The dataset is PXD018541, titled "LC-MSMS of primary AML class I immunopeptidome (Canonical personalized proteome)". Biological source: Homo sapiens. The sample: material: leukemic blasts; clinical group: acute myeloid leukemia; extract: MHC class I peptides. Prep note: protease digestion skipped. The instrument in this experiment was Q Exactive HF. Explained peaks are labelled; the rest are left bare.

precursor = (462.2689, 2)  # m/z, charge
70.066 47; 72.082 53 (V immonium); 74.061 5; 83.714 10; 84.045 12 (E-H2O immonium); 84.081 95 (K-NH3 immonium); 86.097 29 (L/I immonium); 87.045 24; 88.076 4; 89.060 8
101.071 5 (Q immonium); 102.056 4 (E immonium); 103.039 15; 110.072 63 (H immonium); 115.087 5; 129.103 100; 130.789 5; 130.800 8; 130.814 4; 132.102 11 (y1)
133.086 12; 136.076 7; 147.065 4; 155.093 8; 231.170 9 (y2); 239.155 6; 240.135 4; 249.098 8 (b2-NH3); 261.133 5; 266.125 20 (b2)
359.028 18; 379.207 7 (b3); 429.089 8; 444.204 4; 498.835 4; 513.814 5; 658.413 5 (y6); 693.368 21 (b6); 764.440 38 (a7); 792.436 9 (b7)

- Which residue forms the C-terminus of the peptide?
  L/I (leucine or isoleucine).

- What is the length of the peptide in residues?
  Its length is 8 residues.

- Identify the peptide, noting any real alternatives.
  HQLKGEVL, probability 0.95

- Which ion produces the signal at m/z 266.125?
  The signal at m/z 266.125 corresponds to b2, namely the first 2 residues (HQ), charge 1+.

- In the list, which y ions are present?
  y1, y2 and y6.